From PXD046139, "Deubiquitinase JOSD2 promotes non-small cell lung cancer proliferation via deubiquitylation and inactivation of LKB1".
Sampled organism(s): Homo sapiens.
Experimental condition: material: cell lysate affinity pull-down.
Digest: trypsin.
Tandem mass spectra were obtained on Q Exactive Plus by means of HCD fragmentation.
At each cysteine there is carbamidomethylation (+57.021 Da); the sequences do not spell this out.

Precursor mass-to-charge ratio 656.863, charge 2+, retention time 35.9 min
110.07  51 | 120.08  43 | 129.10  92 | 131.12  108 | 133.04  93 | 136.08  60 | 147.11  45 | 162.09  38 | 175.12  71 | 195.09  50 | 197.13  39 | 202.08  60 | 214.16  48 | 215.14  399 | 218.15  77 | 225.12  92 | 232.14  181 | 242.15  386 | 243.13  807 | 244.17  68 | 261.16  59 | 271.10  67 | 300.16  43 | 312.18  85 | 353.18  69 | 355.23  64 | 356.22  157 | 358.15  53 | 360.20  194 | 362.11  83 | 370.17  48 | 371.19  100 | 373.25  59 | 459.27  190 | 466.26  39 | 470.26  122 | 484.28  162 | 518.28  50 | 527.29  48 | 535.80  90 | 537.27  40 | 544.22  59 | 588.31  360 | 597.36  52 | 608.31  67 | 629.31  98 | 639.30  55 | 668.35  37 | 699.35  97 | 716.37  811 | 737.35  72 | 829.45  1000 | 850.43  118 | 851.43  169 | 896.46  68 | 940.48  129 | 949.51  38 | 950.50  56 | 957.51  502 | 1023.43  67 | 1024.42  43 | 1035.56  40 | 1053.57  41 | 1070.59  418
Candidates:
1. LELQLQEVQGR, probability 99%
Molecular formula: C56H97N17O19 | Monoisotopic mass: 1311.7147 Da | Source protein: Myosin-14 (MYH14, Q7Z406) | Residues: 1274-1284 | Protein's organism: Homo sapiens
Interpreted peaks:
y1	175.12
int LQ-CO	214.16
a2	215.14
b2-H2O	225.12
y2	232.14
int LQ	242.15
b2	243.13
int ELQ-H2O	353.18
int LQL	355.23
b3	356.22
y3	360.20
int ELQ	371.19
y4	459.27
b4-H2O	466.26
y8-H2O²⁺	470.26
b4	484.28
y9-NH3²⁺	527.29
y9²⁺	535.80
y5	588.31
b5	597.36
y6-NH3	699.35
y6	716.37
y7	829.45
y8-NH3	940.48
y8	957.51
y9-NH3	1053.57
y9	1070.59